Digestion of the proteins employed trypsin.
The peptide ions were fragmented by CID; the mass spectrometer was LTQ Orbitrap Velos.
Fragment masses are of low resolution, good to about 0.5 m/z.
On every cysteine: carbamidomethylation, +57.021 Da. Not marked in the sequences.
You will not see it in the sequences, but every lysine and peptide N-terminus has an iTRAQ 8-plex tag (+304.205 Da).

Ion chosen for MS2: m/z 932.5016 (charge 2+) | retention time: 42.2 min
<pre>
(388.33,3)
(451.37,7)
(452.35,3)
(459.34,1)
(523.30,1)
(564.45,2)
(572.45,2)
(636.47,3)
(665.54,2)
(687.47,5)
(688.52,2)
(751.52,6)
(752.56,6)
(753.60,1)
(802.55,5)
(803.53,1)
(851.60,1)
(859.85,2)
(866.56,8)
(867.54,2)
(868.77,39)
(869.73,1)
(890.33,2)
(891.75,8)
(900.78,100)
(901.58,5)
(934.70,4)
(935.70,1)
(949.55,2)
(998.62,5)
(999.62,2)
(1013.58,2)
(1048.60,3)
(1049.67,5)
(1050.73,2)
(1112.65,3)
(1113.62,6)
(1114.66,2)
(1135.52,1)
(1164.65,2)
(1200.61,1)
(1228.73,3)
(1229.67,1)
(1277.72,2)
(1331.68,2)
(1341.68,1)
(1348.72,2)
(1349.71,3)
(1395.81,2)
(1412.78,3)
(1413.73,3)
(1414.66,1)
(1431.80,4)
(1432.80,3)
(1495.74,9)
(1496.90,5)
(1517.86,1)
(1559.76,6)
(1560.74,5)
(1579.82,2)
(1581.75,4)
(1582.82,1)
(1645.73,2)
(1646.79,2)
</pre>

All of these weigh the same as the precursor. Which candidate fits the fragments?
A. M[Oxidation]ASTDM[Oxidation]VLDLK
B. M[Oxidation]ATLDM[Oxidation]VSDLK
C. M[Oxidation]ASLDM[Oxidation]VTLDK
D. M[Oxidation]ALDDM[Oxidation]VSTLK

Pick D, M[Oxidation]ALDDM[Oxidation]VSTLK. In terms of matched b and y ions, the counts are 8 for A, 8 for B, 6 for C and 18 for D.

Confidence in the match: 0.99
Peak identities:
866.56: b5
451.37: y1
1113.62: y7
751.52: b4
752.56: y4
998.62: y6
1413.73: b10
452.35: b1
1112.65: b7
1228.73: y8
636.47: b3
1412.78: y10
1114.66: y7 M+1
867.54: b5 M+1
665.54: y3
564.45: y2
1013.58: b6
999.62: y6 M+1
1414.66: b10 M+1
753.60: y4 M+1
1229.67: y8 M+1